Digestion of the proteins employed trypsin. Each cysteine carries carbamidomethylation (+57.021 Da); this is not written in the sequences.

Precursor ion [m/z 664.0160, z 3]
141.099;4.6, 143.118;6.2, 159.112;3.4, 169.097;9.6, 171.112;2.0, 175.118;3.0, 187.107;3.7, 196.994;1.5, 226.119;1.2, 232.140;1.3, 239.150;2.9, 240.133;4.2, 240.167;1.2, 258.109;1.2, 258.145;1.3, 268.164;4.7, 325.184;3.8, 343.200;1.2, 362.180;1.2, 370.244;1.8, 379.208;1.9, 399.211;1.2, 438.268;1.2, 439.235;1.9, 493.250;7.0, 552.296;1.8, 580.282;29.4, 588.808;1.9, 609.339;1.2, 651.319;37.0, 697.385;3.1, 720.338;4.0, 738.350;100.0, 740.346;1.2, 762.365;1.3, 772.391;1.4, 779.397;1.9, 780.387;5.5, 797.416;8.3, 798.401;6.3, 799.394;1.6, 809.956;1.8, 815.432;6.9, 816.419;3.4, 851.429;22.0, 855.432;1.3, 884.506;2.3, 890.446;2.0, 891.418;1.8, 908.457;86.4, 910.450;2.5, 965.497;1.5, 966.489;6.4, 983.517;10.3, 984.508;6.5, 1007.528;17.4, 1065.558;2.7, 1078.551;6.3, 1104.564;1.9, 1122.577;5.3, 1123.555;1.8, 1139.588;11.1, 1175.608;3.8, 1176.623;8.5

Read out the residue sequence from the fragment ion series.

The precursor appears at m/z 664.0160 with charge 3+; its neutral mass is 1989.026 Da.

y series from the C-terminal end, starting value H2O + H+ (19.018):
y1 175.118: +156.100 = R
y2 232.140: +57.022 = G
y3 379.208: +147.068 = F
y4 493.250: +114.042 = N
y5 580.282: +87.032 = S
y6 651.319: +71.037 = A
y7 738.350: +87.031 = S
y8 851.429: +113.079 = L/I
y9 908.457: +57.028 = G
y10 1007.528: +99.071 = V
y11 1078.551: +71.023 = A
y12 1175.608: +97.057 = P
The last y ion falls 814.43 short of MH+, which corresponds to an unread stretch

b-ion ladder, read starting at the N-terminus, from a single proton (1.007):
b? 370.244: +369.237 = an unread stretch
b? 815.432: +445.188 = an unread stretch
b? 983.517: +168.085 = possibly A + P
b? 1139.588: +156.071 = possibly G + V

These steps get as far as (369.237 Da)(445.188 Da)PAVGLSASNFGR, leaving the gaps open. Each L may be isoleucine.

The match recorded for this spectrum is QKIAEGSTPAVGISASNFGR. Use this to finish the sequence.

369.237 Da is QKI, whose residues add up to 369.238.
445.188 Da is AEGST, whose residues add up to 445.181.
Whole peptide: calculated 1989.028 Da, measured 1989.026.

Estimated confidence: confident
Identified fragments: y1 (175.12) | y2 (232.14) | y3 (379.21) | y4 (493.25) | y5 (580.28) | y6 (651.32) | y7 (738.35) | y8 (851.43) | y9 (908.46) | y10 (1007.53) | y11 (1078.55) | y12 (1175.61) | b3 (370.24) | b8 (815.43) | b10 (983.52) | b12 (1139.59) | y3-NH3 (362.18) | y7-H2O (720.34) | y9-H2O (890.45) | y9-NH3 (891.42) | b2-H2O (239.15) | b2-NH3 (240.13) | b6-H2O (609.34) | b8-H2O (797.42) | b8-NH3 (798.40) | b8-H2O(2+) (399.21) | b10-H2O (965.50) | b10-NH3 (966.49) | b11-NH3 (1065.56) | b12-NH3 (1122.58) | internal AV-CO (143.12) | internal PA (169.10) | internal AV (171.11) | internal AEG (258.11) | internal GIS (258.15) | internal PAV (268.16) | internal PAVG (325.18) | internal PAVGI (438.27)